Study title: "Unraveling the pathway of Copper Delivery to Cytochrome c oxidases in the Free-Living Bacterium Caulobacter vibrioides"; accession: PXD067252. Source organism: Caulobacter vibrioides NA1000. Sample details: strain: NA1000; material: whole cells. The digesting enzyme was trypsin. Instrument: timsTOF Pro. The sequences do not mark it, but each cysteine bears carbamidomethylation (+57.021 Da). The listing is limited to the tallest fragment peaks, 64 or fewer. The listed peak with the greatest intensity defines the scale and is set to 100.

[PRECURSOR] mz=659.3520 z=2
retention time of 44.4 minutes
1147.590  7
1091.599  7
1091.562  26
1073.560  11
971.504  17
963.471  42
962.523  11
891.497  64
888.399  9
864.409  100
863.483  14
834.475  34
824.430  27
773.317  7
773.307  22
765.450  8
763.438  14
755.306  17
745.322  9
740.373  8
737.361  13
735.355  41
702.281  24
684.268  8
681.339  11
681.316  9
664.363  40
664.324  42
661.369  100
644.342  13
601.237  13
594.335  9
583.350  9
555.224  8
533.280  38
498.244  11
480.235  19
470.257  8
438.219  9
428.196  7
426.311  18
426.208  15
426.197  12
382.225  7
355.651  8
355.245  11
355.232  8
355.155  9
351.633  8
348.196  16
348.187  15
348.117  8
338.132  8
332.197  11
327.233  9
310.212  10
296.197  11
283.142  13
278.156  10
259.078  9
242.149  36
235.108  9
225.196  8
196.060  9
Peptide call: GLALVEAMTWAR
Certainty: 0.99
Modified residues: none | Precursor error: -1.2 ppm | Cleavages seen: 7 of 11 | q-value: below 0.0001 | Species: Caulobacter vibrioides
Peak assignments: 242.149 = b3; 355.232 = b4; 533.280 = y4; 583.350 = b6; 664.324 = y5; 735.355 = y6; 864.409 = y7; 963.471 = y8; 1147.590 = y10
Another precursor seems to contribute: EM(+15.99)APQEAIEAGAVALFGEK (3+, m/z 659.66): 664.363 = y6; 763.438 = y7; 773.307 = b7; 834.475 = y8; 891.497 = y9; 962.523 = y10